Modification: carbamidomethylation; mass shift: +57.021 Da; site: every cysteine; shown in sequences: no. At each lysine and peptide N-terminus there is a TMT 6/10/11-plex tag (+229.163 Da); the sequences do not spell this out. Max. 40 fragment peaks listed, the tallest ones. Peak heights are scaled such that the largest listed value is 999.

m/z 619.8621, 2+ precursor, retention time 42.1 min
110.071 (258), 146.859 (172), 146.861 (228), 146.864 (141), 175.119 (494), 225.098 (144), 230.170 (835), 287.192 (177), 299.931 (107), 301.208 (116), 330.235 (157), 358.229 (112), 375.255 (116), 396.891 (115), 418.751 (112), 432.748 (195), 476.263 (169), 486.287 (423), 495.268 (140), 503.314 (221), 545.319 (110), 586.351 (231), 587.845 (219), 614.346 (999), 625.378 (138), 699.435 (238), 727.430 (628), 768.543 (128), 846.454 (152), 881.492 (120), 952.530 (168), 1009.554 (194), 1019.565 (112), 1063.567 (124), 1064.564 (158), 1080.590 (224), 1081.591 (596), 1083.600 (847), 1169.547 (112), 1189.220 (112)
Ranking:
1) GAQQIHSIR - almost certain
PTMs: only the fixed ones; Cleavages seen: 8 of 8; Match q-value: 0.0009; From protein: Transcriptional repressor p66-alpha (GATAD2A, Q86YP4)
Annotated peaks:
* 175.12 = y1
* 625.38 = y5
* 881.49 = y7
* 952.53 = y8
* 287.19 = b1
* 358.23 = b2
* 486.29 = b3
* 614.35 = b4
* 727.43 = b5
* 432.75 = b6(2+)
* 476.26 = b7(2+)
* 495.27 = y4-NH3
* 330.24 = a2
* 586.35 = a4
* 699.44 = a5
* 225.10 = int. HS
* 110.07 = immonium H
* 230.17 = intact tag

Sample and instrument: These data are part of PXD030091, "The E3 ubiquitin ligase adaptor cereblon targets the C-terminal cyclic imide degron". Organisms in this study: Homo sapiens and Bos taurus. The study maps C-terminal cyclic imide post-translational modifications in proteins and tests whether the E3 ligase adaptor cereblon recognises them as degrons. Proteomes of tissues (red blood cells, bovine lens) and human cell lines were profiled by TMT-labelled quantitative proteomics to see how cereblon regulates these modifications globally. Experimental condition: strain: HEK293T; material: cells. The protease here was trypsin. The fragmentation method was HCD, and the measurements were made on Orbitrap Fusion Lumos.